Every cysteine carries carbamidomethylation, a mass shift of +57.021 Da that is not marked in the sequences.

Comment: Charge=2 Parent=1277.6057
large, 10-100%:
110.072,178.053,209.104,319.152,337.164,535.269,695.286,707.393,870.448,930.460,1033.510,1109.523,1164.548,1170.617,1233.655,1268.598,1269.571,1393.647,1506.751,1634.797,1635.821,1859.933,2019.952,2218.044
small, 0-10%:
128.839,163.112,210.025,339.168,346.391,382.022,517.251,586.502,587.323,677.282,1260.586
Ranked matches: {"HAQPTCPGAQLCTVYYASLNFR": "90%"}
Modifications: only the fixed ones
Precursor error: +3.0 ppm
Bonds covered: 10 of 21
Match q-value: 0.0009
From protein: Fatty acid synthase (FASN, P49327)
Organism: Homo sapiens
Measured neutral mass: 2553.197 Da
Annotated peaks: 707.393 y6 | 870.448 y7 +Y | 1033.510 y8 +Y | 1393.647 y11 +CTV | 1506.751 y12 +L | 1634.797 y13 +Q | 1859.933 y16 +PGA | 930.460 y16^2+ | 2019.952 y17 +C | 2218.044 y19 +PT | 1109.523 y19^2+ | 209.104 b2 +HA | 337.164 b3 +Q | 535.269 b5 +PT | 695.286 b6 +C | 1164.548 y20-H2O^2+ | 319.152 b3-H2O | 517.251 b5-H2O | 677.282 b6-H2O | 1268.598 prec-H2O^2+ | 110.072 immonium H

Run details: Origin (species): Homo sapiens. Sample conditions: strain: Huh7.5; material: hepatoma cells; treatment: transfected with eYFP-ATZ; extract: GFP-Trap pull-down of eYFP-ATZ. The protease here was trypsin. Spectra were acquired by HCD fragmentation.